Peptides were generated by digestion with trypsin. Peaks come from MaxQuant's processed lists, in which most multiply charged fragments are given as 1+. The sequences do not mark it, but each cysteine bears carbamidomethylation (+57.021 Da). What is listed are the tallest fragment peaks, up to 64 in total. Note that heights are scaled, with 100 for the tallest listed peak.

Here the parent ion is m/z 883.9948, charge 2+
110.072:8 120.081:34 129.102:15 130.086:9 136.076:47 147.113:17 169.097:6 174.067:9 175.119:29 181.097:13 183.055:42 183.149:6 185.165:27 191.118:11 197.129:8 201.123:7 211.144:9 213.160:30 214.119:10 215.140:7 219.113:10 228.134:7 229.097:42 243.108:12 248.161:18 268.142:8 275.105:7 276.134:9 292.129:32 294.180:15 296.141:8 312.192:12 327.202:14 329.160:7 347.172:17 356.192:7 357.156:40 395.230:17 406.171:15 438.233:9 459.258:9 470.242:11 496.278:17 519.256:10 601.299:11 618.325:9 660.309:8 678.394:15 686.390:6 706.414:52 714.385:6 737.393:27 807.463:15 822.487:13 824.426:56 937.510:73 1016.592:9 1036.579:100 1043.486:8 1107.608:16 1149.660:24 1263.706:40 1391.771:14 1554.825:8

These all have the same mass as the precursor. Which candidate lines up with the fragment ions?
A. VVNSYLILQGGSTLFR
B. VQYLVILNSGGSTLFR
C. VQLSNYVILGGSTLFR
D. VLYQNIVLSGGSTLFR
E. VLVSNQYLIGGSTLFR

Answer: D

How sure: 99%
Fragment ions: 120.081 imm F; 136.076 imm Y; 175.119 y1; 185.165 a2; 197.129 internal-TL-H2O; 201.123 internal-LS; 213.160 b2; 215.140 internal-TL; 228.134 internal-NI; 243.108 internal-QN; 292.129 internal-YQ; 327.202 internal-NIV; 356.192 internal-QNI; 406.171 internal-YQN; 519.256 internal-LYQN; 601.299 b5-NH3; 618.325 b5; 714.385 b6-NH3; 737.393 y7; 824.426 y8; 937.510 y9; 1036.579 y10; 1149.660 y11; 1263.706 y12; 1391.771 y13; 1554.825 y14